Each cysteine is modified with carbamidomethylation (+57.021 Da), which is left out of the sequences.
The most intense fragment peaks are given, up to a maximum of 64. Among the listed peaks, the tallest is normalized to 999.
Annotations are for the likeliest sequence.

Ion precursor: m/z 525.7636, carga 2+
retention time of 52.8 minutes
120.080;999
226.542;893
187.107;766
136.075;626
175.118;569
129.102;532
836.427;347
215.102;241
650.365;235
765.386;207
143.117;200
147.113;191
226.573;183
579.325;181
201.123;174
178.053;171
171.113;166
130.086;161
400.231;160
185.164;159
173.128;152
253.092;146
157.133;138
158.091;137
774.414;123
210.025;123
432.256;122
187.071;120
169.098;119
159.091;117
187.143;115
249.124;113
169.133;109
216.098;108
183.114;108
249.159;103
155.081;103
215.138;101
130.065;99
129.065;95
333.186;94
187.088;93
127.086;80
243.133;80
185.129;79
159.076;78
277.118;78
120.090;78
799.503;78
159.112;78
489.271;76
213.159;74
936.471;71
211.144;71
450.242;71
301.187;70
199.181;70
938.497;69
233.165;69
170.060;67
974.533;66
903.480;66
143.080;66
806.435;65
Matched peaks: 175.118 is y1 +R | 333.186 is y3 +TG | 432.256 is y4 +V | 579.325 is y5 +F | 650.365 is y6 +A | 765.386 is y7 +D | 836.427 is y8 +A | 215.102 is b2 +DV | 158.091 is y1-17 | 187.107 is a2 | 120.080 is imm(F)
Call: DVADAFVTGR, probability 99%
Mass error: -1.5 ppm
Intensity explained: 35%
Backbone bonds with an ion: 7 of 9
Measured neutral mass: 1049.513 Da

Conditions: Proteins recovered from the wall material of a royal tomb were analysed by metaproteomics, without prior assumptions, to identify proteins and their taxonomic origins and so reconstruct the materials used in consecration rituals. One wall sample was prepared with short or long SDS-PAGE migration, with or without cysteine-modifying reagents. Sample details: material: tomb wall material. Digestion enzyme: trypsin. Data acquired on Orbitrap Exploris 480.